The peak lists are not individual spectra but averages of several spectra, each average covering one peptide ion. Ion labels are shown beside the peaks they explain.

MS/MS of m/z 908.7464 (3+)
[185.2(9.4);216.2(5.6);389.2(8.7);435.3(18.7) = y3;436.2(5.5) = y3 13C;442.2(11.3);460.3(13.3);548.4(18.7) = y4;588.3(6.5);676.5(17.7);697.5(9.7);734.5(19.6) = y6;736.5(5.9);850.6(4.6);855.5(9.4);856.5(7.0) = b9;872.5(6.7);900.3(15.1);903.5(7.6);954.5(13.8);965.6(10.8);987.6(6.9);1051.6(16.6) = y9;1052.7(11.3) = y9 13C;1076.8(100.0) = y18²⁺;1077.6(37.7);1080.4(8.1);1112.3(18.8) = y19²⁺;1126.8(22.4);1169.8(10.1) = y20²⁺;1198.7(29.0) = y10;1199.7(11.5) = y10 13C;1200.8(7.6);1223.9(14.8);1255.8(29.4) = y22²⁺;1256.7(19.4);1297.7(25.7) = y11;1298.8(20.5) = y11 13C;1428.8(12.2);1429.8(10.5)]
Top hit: ITGDDAPGETWHM[Oxidation]VFSTEGEIPYR
Estimated confidence: 0.45
Competing matches: ITGDDAPGETW[Oxidation]HMVFSTEGEIPYR (confidence 0.45)

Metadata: The biological source of the sample is Zea mays. The technique used to fragment the peptides was HCD. Fragment m/z values are accurate only to about 0.5.